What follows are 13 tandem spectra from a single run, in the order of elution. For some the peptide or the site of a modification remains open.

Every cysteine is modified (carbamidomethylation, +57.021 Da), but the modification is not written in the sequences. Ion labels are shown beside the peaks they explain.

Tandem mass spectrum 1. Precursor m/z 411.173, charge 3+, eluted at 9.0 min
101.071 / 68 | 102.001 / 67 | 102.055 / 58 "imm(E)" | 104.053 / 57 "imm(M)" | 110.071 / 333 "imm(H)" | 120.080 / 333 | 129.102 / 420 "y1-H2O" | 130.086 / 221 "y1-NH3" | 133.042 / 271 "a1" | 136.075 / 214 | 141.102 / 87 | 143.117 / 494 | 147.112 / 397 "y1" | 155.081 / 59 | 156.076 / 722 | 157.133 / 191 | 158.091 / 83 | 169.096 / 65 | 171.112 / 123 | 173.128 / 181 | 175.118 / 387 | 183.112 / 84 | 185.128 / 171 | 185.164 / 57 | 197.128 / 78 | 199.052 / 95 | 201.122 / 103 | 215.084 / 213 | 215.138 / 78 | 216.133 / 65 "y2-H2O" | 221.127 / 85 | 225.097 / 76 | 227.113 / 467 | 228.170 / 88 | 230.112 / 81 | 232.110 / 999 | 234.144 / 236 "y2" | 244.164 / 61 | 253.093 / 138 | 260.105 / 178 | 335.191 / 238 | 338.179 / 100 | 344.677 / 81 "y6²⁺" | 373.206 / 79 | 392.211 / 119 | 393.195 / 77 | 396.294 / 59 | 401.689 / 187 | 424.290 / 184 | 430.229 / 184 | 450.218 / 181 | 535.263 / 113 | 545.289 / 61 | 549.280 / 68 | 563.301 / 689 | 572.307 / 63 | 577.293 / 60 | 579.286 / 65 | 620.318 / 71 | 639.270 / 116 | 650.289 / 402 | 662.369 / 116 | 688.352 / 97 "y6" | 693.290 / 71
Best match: CMDHPDEISK 0.55

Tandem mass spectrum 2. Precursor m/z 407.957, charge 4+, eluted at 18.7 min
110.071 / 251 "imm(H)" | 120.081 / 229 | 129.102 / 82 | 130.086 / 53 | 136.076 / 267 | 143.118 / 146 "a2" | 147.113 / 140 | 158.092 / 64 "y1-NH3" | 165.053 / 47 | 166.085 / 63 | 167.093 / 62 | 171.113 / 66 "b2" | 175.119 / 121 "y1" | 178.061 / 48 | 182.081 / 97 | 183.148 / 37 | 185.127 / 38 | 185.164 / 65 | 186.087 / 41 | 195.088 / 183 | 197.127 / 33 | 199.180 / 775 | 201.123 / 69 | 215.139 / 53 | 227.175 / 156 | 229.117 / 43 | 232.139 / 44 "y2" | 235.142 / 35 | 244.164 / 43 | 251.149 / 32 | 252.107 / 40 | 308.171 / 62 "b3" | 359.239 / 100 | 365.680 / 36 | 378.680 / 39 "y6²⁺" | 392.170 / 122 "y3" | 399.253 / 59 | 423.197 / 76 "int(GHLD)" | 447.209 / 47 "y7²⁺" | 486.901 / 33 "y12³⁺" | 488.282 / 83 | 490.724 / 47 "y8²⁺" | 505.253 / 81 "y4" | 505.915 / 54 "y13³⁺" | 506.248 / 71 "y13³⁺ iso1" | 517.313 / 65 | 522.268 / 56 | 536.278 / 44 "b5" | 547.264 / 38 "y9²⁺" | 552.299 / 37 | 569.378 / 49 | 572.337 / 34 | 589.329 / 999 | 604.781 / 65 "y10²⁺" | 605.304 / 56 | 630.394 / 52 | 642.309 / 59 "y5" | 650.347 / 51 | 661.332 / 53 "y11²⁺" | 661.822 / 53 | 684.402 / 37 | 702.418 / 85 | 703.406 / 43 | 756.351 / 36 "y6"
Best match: IGHLDLSHNHLCGR 0.99

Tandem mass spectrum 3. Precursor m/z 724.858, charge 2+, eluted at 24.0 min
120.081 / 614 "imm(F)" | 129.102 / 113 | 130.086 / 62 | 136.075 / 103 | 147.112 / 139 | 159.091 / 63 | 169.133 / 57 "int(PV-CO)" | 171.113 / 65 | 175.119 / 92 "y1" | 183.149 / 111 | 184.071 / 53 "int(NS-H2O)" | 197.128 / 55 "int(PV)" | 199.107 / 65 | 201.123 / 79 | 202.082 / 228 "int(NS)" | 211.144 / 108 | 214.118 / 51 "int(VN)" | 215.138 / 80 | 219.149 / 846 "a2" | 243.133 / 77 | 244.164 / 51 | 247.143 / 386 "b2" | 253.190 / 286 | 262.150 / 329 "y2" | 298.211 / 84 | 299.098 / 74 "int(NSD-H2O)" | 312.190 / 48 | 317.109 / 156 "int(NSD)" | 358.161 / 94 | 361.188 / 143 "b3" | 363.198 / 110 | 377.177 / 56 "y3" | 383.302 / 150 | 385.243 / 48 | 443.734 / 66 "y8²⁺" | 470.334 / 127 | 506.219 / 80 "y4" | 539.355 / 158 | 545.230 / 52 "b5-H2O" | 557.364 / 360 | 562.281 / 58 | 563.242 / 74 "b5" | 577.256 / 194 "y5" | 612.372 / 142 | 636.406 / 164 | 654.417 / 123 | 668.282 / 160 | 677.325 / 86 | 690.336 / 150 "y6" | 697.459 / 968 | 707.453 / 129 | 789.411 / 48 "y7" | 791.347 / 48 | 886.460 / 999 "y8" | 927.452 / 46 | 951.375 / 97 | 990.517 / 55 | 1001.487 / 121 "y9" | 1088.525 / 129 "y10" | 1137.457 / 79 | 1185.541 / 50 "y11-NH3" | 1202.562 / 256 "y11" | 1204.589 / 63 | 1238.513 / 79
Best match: FVNSDPVLAEDSR 0.99

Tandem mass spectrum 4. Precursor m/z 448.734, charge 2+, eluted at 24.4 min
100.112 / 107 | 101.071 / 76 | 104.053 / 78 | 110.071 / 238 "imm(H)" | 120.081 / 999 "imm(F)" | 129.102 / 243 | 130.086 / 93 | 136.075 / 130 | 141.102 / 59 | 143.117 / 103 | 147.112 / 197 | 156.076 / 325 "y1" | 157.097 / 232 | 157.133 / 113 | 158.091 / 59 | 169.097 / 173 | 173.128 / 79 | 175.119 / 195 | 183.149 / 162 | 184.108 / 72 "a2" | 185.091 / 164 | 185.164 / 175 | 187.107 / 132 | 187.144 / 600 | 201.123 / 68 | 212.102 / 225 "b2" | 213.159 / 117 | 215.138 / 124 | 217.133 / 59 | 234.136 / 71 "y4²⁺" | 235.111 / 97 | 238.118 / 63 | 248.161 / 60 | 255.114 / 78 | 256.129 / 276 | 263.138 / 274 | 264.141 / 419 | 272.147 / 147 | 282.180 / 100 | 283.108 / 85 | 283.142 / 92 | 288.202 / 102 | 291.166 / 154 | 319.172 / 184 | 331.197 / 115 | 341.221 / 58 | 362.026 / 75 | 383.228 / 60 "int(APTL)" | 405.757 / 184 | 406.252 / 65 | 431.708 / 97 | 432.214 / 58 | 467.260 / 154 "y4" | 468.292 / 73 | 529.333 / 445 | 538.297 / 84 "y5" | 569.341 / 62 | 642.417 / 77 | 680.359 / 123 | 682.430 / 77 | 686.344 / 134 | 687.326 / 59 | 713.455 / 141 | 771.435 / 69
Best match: NPFAPTLH 0.55

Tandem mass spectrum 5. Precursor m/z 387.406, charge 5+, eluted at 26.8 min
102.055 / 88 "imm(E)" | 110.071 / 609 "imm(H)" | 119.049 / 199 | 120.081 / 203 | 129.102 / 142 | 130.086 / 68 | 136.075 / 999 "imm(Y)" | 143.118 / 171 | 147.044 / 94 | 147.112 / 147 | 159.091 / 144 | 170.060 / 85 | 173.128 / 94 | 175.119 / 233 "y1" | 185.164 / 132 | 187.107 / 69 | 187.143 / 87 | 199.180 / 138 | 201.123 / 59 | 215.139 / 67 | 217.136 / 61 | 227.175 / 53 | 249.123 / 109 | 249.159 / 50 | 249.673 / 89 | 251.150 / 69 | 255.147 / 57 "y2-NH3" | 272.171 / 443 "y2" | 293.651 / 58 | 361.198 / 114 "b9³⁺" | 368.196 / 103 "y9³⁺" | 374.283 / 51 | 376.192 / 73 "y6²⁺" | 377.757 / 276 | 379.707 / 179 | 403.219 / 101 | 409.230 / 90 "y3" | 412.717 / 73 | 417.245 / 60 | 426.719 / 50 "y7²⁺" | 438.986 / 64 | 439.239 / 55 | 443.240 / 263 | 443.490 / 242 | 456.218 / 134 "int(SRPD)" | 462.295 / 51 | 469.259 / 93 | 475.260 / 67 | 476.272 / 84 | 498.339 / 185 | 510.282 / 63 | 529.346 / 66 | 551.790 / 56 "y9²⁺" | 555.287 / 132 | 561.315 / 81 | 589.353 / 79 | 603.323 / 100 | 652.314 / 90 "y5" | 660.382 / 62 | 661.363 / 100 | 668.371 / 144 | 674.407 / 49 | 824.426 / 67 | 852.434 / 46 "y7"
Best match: YSRPDVLHLTVNEHPR 0.85

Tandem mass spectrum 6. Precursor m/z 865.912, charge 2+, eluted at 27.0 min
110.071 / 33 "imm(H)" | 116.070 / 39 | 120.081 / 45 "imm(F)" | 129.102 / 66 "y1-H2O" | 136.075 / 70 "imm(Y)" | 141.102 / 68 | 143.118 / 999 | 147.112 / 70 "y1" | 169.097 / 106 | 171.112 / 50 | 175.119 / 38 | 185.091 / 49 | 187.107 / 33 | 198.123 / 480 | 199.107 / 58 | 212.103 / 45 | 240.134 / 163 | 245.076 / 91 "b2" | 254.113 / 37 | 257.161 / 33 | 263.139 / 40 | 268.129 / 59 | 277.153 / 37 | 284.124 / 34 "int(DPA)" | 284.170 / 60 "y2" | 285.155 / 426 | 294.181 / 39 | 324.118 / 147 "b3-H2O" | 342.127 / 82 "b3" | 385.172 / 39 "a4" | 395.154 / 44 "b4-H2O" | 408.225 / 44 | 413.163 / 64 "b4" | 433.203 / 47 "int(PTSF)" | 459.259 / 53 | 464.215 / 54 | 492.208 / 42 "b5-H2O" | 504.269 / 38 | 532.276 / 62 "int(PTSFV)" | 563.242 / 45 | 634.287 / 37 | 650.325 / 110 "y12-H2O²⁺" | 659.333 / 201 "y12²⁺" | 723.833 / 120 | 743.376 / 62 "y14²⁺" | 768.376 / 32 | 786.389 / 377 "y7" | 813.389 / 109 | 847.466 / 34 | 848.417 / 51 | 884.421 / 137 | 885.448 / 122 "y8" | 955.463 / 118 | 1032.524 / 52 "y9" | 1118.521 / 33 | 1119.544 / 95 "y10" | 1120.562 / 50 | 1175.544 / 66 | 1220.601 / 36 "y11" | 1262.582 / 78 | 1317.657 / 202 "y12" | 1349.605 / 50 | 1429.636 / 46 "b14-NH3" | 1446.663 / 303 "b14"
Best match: EDPAPTSFVPNAGYHK via the M+1 peak 0.99

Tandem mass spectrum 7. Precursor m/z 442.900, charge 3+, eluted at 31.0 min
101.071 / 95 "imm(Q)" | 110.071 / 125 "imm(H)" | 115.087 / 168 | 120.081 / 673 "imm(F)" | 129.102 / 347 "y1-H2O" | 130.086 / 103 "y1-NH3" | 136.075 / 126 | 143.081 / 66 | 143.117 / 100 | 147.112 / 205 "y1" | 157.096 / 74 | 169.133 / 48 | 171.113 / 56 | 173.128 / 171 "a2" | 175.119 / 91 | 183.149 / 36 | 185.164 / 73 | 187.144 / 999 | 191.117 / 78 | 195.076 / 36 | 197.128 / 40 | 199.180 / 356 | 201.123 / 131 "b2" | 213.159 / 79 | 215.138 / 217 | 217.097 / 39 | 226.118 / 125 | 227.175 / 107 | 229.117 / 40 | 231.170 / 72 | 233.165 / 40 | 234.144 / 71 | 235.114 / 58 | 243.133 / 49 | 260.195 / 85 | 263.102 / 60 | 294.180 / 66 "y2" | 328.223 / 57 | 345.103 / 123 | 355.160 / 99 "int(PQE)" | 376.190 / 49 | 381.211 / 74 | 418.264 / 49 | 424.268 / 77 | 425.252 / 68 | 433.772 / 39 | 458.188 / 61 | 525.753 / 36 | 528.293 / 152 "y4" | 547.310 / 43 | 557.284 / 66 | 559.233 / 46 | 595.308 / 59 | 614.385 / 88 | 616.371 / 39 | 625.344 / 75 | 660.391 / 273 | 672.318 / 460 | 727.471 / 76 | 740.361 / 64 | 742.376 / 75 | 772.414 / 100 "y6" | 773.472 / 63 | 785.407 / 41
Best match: LSPQEPFPHFK 0.75

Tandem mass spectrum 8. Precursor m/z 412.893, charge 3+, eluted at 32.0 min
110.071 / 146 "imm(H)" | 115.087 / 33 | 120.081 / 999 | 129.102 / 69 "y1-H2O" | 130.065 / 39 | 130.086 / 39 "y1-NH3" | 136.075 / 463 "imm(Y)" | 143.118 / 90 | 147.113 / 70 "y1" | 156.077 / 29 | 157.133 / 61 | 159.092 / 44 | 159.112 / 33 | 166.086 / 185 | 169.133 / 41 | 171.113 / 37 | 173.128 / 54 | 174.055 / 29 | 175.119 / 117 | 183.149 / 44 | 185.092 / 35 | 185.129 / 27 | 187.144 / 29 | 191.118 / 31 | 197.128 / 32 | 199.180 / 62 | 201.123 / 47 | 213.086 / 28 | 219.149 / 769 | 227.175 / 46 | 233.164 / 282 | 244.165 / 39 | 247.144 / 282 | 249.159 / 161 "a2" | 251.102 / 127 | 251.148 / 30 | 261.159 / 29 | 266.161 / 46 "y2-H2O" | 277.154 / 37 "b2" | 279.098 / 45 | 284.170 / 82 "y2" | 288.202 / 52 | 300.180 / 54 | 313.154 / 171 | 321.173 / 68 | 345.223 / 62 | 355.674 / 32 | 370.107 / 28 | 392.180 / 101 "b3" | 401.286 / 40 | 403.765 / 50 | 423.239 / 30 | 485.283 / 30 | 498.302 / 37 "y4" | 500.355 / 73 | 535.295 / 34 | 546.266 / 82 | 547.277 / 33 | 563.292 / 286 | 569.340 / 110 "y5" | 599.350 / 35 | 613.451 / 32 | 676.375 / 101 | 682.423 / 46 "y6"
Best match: YIDYIATLHK 0.95

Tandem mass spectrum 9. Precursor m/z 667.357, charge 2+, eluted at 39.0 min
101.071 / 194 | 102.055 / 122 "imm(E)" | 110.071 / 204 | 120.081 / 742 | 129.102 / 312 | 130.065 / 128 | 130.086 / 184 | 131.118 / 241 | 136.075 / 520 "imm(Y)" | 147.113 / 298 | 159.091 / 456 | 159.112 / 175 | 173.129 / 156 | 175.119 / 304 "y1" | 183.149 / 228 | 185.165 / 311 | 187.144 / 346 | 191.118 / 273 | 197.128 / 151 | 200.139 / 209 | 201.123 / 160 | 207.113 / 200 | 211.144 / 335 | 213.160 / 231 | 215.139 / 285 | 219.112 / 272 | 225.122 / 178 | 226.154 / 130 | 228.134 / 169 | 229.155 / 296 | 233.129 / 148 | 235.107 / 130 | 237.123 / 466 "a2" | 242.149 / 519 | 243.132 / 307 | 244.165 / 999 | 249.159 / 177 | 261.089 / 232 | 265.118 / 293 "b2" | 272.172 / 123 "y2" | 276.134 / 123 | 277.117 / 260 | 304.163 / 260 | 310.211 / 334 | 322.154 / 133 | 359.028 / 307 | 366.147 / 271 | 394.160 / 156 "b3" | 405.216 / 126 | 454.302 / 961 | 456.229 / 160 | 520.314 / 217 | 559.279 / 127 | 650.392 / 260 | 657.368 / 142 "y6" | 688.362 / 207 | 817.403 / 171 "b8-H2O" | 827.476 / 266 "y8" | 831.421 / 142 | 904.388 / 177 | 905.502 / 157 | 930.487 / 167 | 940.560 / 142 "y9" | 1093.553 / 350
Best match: TYELGLASNLPR 0.70

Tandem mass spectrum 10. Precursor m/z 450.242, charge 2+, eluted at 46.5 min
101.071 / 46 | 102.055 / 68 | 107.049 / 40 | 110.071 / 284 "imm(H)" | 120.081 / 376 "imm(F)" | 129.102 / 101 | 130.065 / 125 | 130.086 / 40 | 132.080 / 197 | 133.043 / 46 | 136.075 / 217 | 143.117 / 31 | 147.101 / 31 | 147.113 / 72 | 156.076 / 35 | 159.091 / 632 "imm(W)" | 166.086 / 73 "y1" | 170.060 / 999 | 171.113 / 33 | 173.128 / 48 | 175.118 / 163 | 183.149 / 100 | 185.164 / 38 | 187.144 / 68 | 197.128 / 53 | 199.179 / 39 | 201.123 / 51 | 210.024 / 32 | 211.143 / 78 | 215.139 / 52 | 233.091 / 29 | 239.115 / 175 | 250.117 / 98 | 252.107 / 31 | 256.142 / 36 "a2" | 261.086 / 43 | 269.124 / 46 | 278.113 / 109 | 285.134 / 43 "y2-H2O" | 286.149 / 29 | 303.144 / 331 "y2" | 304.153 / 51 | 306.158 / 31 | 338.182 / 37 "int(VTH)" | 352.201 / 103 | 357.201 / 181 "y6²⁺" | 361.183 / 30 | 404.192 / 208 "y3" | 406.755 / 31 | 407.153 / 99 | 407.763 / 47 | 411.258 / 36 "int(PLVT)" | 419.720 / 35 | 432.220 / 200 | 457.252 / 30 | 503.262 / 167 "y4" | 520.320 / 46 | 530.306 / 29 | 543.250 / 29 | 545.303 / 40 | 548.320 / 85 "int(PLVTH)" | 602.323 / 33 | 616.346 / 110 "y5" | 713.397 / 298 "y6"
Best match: WPLVTHF 0.99

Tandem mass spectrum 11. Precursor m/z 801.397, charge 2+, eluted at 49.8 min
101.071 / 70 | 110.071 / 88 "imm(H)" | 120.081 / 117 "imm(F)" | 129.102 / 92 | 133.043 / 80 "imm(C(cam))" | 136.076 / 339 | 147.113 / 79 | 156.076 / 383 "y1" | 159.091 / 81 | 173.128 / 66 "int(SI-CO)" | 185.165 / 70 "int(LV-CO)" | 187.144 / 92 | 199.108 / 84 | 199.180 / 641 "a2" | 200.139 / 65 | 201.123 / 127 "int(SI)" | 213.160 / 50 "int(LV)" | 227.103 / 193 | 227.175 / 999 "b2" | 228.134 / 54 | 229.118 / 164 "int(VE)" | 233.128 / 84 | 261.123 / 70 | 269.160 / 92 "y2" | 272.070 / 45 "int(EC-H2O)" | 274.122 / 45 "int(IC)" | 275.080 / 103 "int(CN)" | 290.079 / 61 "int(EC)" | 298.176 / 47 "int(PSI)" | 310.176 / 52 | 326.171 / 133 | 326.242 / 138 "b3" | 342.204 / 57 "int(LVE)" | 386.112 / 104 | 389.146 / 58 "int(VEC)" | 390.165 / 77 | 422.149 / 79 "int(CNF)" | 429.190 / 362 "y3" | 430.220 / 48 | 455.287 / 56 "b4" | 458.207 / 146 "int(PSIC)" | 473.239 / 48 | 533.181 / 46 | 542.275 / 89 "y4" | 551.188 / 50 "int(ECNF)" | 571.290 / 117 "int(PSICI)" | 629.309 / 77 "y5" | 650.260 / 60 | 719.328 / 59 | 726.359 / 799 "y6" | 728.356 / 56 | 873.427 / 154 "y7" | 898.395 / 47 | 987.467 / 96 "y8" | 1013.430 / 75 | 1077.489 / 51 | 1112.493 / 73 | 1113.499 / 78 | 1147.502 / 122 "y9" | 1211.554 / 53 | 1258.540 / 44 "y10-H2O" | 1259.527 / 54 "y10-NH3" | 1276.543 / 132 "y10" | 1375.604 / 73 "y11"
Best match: LLVECNFPSICIH 0.99

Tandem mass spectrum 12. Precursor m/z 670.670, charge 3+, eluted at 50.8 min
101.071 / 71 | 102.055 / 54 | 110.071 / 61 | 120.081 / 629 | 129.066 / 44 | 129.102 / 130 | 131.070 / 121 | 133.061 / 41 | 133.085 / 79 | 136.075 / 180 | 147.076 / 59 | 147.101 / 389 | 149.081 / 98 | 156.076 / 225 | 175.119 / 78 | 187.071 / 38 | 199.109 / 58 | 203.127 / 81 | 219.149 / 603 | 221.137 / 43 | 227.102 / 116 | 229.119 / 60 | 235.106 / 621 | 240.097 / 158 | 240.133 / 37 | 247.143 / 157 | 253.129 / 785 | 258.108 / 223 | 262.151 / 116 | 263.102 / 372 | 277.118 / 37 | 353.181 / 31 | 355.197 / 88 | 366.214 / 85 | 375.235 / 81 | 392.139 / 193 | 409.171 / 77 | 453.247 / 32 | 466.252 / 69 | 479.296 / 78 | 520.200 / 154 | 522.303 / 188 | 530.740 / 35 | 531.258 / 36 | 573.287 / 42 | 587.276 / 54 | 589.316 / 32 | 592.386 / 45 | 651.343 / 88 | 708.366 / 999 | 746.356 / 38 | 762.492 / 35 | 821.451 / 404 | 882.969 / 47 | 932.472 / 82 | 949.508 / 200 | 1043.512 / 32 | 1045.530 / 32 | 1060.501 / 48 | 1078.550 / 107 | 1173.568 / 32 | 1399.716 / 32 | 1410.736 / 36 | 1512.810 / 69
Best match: no reliable match

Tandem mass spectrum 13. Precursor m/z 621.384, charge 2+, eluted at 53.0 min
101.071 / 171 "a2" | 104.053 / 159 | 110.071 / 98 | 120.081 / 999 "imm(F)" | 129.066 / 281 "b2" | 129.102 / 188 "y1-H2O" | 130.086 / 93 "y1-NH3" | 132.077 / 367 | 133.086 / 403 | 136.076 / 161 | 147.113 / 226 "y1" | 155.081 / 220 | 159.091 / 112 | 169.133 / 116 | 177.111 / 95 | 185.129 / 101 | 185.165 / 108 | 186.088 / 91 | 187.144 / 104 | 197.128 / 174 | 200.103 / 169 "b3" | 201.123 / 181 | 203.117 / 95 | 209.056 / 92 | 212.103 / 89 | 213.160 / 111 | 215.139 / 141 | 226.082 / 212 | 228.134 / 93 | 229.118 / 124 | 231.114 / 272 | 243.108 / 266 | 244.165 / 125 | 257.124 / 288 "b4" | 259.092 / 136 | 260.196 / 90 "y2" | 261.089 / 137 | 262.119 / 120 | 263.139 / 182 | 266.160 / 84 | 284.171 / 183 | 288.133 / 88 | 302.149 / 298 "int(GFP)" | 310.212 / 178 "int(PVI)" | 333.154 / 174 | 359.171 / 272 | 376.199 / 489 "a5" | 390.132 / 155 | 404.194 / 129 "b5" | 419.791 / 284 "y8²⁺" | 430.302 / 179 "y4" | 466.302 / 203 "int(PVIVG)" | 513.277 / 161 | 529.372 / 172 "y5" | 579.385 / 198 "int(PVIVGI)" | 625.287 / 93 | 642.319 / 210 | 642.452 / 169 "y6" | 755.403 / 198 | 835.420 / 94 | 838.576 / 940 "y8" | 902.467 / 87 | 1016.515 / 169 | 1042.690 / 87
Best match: GAAGFPVIVGILK 0.99

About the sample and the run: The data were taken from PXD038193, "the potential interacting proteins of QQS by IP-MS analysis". Sample from Arabidopsis thaliana. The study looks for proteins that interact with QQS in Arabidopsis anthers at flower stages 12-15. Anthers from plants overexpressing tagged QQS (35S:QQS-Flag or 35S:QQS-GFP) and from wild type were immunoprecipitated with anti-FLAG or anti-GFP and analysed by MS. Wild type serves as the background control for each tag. Anthers at flower stages 12-15 were collected; proteins were immunoprecipitated via the FLAG or GFP tag and analysed by LC-MS/MS on an LTQ instrument. Experimental condition: material: anthers; time: flower stage 12-15; genotype: wild type; extract: anti-FLAG immunoprecipitation. The digesting enzyme was trypsin. Instrument: LTQ, HCD.